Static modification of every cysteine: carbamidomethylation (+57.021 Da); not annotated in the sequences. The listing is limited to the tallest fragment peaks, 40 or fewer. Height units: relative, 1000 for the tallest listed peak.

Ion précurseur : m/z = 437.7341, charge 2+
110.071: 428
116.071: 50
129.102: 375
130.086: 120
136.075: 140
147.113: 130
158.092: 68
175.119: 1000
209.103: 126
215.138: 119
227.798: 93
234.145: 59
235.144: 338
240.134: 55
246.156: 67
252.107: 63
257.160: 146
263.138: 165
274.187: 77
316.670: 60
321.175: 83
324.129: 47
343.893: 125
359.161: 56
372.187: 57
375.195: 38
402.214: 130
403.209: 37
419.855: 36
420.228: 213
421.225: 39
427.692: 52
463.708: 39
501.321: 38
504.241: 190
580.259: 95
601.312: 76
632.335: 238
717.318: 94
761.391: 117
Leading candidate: LEKEEAR [0.99]
Mods: none; Calculated monoisotopic mass: 873.4556 Da; Share of listed intensity explained: 34%; Cleavages seen: 5 of 6; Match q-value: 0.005; Species: Mus musculus; Neutral mass: 873.454 Da; Stretches of unproven order: L1-E2
Peak labels: 175.119 = y1 | 632.335 = y5 | 504.241 = y4 | 215.138 = a2 | 158.092 = y1-NH3 | 246.156 = y2 | 316.670 = y5²⁺ | 372.187 = y6-H2O²⁺ | 375.195 = y3

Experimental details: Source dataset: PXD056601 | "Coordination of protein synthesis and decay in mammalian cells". Sample origin: Mus musculus. For digestion, trypsin was used. Mass spectrometer: Orbitrap Exploris 480. Fragmentation method: HCD.